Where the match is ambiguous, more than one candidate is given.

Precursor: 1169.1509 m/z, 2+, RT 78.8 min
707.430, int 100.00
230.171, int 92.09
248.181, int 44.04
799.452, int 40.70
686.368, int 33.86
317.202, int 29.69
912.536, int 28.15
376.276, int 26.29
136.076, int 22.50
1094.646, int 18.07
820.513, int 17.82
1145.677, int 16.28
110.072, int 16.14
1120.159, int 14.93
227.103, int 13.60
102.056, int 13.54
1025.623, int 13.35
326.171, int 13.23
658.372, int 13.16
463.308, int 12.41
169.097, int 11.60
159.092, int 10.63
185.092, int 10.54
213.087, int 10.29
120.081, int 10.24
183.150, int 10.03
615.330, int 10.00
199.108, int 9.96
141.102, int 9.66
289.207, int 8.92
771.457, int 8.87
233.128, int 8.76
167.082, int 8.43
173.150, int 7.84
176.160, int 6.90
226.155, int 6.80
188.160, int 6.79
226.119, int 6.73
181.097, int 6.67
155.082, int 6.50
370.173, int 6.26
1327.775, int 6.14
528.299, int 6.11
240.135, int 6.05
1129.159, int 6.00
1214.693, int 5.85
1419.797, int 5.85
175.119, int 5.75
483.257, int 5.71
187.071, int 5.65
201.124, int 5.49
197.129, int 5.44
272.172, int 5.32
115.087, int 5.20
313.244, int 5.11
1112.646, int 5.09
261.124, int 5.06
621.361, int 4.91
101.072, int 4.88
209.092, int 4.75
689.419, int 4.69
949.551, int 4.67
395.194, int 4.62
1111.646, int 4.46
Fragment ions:
immonium E 102.056
immonium F 120.081
int. PV 197.129
tag ion 230.171
a1 289.207
b1 317.202
int. PVE 326.171
int. PNSA 370.173
y1 376.276
y2 463.308
int. PNSAI 483.257
b3 528.299
b4 615.330
a5 658.372
b5 686.368
y4-H2O 689.419
y4 707.430
a6 771.457
b6 799.452
y5 820.513
b7 912.536
y6 949.551
b8 1025.623
b9-H3PO4 1094.646
prec-H3PO4 2+ 1120.159
y8 1145.677
y9-H3PO4 1214.693
y10-H3PO4 1327.775
b12-H3PO4 1419.797
Assignment: [TMT6plex]-SPNSAILLS[Phospho]PVEIPFSK[TMT6plex] (prob. 0.99)
Elemental formula: C99[13C]8H176N21[15N]2O32P | Precursor error: +3.2 ppm | Bond coverage: 13 of 16 | Species: Mus musculus | Residues the ladder does not order: P2-N3, P10-V11, P14-F15

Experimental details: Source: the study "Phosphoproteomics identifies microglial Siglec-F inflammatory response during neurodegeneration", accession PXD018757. This one is from Mus musculus. Sample details: method: TMT labelled, phosphopeptide enrichment, LC-MS/MS. Protease: trypsin. Fragmentation type: HCD.